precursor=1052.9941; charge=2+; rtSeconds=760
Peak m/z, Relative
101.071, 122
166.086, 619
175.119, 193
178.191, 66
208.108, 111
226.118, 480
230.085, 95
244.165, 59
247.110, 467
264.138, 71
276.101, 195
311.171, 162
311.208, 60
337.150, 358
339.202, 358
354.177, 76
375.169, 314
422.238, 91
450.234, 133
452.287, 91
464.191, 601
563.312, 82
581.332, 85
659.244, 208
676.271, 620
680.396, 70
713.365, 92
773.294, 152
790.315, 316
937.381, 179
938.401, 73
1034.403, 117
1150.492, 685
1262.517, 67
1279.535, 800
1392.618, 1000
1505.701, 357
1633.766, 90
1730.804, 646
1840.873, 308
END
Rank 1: VM(+15.99)QPQILEVNFNPDC(+57.02)ER, 99%
Calculated mass: 2103.9718 Da | Precursor mass error: +0.9 ppm | Backbone bonds with an ion: 12 of 16
Explained peaks:
ion	m/z
y11	1392.618
y10	1279.535
y9	1150.492
y14	1730.804
y5	676.271
y3	464.191
internal QP	226.118
b2	247.110
internal PQI	339.202
y12	1505.701
y6	790.315
b3	375.169
y15-H2O	1840.873
y5-NH3	659.244
internal M(+15.99)Q	276.101
y1	175.119
y7	937.381
b3-CH4SO	311.171
y6-NH3	773.294
Q immonium	101.071
y8-NH3	1034.403
b6	713.365
internal PQIL	452.287
y13	1633.766
internal PQILE	581.332
internal QPQ	354.177
internal PQILEV	680.396
y10-NH3	1262.517

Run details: Proteolytic enzyme: trypsin. The instrument in this experiment was Orbitrap Fusion Lumos.